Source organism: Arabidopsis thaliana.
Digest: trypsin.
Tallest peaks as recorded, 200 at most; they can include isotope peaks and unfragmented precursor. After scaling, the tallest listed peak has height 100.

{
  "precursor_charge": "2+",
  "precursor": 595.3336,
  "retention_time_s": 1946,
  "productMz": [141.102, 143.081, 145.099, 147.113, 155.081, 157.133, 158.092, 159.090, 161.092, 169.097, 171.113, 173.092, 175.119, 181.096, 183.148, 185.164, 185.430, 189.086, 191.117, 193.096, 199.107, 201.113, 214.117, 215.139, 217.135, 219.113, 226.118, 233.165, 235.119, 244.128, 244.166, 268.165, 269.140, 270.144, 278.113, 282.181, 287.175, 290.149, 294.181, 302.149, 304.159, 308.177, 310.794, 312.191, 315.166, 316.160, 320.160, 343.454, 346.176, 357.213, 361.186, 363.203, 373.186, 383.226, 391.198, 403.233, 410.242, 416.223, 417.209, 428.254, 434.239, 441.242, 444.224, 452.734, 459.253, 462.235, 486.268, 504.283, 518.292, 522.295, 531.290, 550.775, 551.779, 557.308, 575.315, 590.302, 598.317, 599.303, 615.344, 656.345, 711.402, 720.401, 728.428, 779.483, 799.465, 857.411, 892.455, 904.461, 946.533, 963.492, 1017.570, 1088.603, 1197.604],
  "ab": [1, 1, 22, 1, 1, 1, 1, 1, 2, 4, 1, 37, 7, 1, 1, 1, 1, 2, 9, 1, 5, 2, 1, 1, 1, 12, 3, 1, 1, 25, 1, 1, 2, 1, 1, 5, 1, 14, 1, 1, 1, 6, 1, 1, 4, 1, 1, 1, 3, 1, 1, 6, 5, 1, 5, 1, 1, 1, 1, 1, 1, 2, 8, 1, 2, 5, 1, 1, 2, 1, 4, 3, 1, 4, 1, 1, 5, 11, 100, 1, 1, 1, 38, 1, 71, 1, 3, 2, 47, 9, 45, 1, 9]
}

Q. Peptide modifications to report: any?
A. Nope.

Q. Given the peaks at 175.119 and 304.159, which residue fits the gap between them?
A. The gap amounts to 129.040; the matching residue is glutamate (E) at residue mass 129.043.

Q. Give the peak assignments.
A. 175.119 -> y1 +R, 304.159 -> y2 +E, 518.292 -> y4 +TL, 615.344 -> y5 +P, 308.177 -> y5²⁺, 728.428 -> y6 +L, 799.465 -> y7 +A, 946.533 -> y8 +F, 1017.570 -> y9 +A, 1088.603 -> y10 +A, 173.092 -> b2 +TA, 244.128 -> b3 +A, 391.198 -> b4 +F, 462.235 -> b5 +A, 575.315 -> b6 +L, 158.092 -> y1-NH3, 598.317 -> y5-NH3, 711.402 -> y6-NH3, 155.081 -> b2-H2O, 226.118 -> b3-H2O, 373.186 -> b4-H2O, 444.224 -> b5-H2O, 557.308 -> b6-H2O, 145.099 -> a2, 363.203 -> a4, 434.239 -> a5, 143.081 -> int(AA), 171.113 -> int(PT-CO), 181.096 -> int(PT-H2O), 191.117 -> int(AF-CO), 199.107 -> int(PT), 215.139 -> int(TL), 219.113 -> int(AF), 282.181 -> int(ALP), 290.149 -> int(AAF), 294.181 -> int(LPT-H2O), 312.191 -> int(LPT), 361.186 -> int(AAFA), 383.226 -> int(ALPT), 403.233 -> int(AFAL)

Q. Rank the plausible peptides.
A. TAAFALPTLER (almost certain)